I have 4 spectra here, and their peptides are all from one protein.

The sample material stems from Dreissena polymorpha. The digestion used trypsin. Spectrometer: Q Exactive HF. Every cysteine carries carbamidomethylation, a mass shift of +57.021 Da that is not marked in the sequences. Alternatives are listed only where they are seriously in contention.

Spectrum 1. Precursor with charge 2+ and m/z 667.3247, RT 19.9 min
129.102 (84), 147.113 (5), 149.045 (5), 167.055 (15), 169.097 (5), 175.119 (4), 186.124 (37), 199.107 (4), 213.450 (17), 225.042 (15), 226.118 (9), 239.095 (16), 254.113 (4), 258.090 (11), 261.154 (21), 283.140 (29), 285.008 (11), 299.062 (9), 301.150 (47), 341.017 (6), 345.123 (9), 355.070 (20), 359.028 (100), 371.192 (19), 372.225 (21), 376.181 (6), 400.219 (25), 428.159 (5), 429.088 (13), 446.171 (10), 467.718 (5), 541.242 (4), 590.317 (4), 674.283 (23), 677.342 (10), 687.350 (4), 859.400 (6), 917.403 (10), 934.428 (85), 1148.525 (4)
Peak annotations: 129.102 = y1-H2O, 147.113 = y1, 169.097 = b2-NH3, 186.124 = b2, 261.154 = y2, 283.140 = b3-H2O, 301.150 = b3, 345.123 = internal PCS, 372.225 = a4, 376.181 = y3, 400.219 = b4, 446.171 = internal PCST, 467.718 = y8(2+), 590.317 = y5, 674.283 = internal PCSTID, 677.342 = y6, 917.403 = y8-NH3, 934.428 = y8, 1148.525 = y10
Candidates:
- GKDVPCSTIDNK (0.99)

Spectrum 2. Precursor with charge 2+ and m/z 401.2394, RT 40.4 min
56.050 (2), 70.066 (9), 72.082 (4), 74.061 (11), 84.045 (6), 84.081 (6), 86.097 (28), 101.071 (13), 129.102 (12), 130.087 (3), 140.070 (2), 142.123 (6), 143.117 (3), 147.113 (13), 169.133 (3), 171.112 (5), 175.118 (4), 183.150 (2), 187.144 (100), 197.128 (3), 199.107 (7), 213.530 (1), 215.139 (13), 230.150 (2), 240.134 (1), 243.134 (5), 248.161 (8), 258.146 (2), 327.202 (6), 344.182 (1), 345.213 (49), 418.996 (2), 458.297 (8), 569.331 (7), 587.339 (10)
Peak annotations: 70.066 = P immonium, 74.061 = a1, 84.045 = E-H2O immonium, 84.081 = K-NH3 immonium, 86.097 = L/I immonium, 129.102 = y1-H2O, 130.087 = y1-NH3, 147.113 = y1, 171.112 = internal PT-CO, 187.144 = a2, 197.128 = b2-H2O, 199.107 = internal PT, 215.139 = b2, 230.150 = y2-H2O, 243.134 = internal IE, 248.161 = y2, 327.202 = y3-H2O, 344.182 = b3, 345.213 = y3, 458.297 = y4, 569.331 = y5-H2O, 587.339 = y5
Candidates:
- TIELPTK (0.99)

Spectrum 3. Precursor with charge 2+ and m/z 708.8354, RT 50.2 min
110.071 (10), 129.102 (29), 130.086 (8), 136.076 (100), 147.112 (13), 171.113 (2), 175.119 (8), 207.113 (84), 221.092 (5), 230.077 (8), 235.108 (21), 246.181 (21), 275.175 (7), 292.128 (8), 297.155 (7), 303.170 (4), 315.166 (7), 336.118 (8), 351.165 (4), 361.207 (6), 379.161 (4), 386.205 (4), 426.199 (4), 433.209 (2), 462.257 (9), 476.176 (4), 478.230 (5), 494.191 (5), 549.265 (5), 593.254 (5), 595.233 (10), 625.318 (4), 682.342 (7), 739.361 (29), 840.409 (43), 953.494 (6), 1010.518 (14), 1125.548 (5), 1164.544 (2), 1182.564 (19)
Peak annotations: 129.102 = y1-H2O, 130.086 = y1-NH3, 136.076 = Y immonium, 147.112 = y1, 171.113 = internal GL, 207.113 = a2, 221.092 = internal YG, 230.077 = internal GDG, 235.108 = b2, 246.181 = y2, 292.128 = b3, 336.118 = internal YGD, 361.207 = y3, 379.161 = internal TGGY, 462.257 = y4, 625.318 = y5, 682.342 = y6, 739.361 = y7, 840.409 = y8, 953.494 = y9, 1010.518 = y10, 1125.548 = y11, 1164.544 = y12-H2O, 1182.564 = y12
Candidates:
- AYGDGLTGGYTDVK (0.99)

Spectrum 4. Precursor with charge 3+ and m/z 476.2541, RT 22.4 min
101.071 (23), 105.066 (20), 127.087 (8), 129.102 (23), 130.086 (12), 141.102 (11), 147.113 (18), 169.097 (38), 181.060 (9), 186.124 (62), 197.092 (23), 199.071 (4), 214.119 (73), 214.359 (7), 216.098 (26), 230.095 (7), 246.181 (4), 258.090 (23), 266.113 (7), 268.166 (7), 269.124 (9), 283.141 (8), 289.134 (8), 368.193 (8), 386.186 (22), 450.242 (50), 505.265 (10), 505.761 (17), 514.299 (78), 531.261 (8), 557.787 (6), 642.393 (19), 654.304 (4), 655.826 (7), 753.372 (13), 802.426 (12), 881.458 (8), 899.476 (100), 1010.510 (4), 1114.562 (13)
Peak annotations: 101.071 = Q immonium, 129.102 = y1-H2O, 130.086 = y1-NH3, 147.113 = y1, 186.124 = a2, 197.092 = b2-NH3, 214.119 = b2, 216.098 = internal SQ, 230.095 = internal PC-CO, 246.181 = y2, 258.090 = internal PC, 269.124 = internal PGN, 289.134 = internal CK, 368.193 = internal PGNV, 386.186 = internal PCK, 450.242 = y8(2+), 505.761 = b9(2+), 514.299 = y5, 557.787 = y10(2+), 642.393 = y6, 654.304 = internal PCKPGN, 655.826 = y12-NH3(2+), 802.426 = y7, 899.476 = y8, 1010.510 = b9, 1114.562 = y10
Candidates:
- VNVSQPCKPGNVK (0.99)

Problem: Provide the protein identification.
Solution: Uncharacterized protein (DPMN_118122, A0A9D4JN80).